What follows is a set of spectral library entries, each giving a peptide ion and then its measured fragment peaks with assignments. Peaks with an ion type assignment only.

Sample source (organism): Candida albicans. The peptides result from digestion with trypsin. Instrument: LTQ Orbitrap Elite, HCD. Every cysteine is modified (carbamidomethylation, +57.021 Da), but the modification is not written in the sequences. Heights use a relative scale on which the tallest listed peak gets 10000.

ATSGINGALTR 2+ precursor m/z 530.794
145.098  4078 [a2]
155.083  2488 [b2-H2O]
173.093  2960 [b2]
175.120  2315 [y1]
240.135  652 [internal SGI-H2O]
242.115  1067 [b3-H2O]
243.111  737 [internal NGA]
258.146  785 [internal SGI]
259.142  547 [y2-NH3]
276.168  878 [y2]
299.137  1597 [b4-H2O]
317.148  901 [b4]
389.254  1114 [y3]
460.289  749 [y4]
517.313  3741 [y5]
614.331  1124 [y6-NH3]
631.356  10000 [y6]
744.441  1547 [y7]
801.462  3728 [y8]
871.473  498 [y9-NH3]
888.494  6276 [y9]
Chance of being right: 99%

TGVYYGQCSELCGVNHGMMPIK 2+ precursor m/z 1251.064
110.072  1095 [immonium H]
129.103  1859 [y1-H2O]
136.076  8935 [immonium Y]
147.113  3637 [y1]
159.077  2054 [b2]
183.151  2432 [internal PI-CO]
211.145  2747 [internal PI]
258.147  10000 [b3]
299.141  2919 [internal YY-CO]
327.135  1202 [internal YY]
349.149  1228 [internal YGQ]
357.253  8765 [y3]
393.215  2838 [a4]
421.209  2400 [b4]
488.293  2419 [y4]
676.363  4082 [y6]
813.410  2507 [y7]
927.452  2629 [y8]
959.426  1750 [y17++]
1040.966  1539 [y18++]
1083.554  2107 [y10]
1243.564  5794 [y11]
1356.646  3030 [y12]
1572.759  1284 [y14]
1860.818  1515 [y16]
1917.808  3615 [y17]
Chance of being right: 99%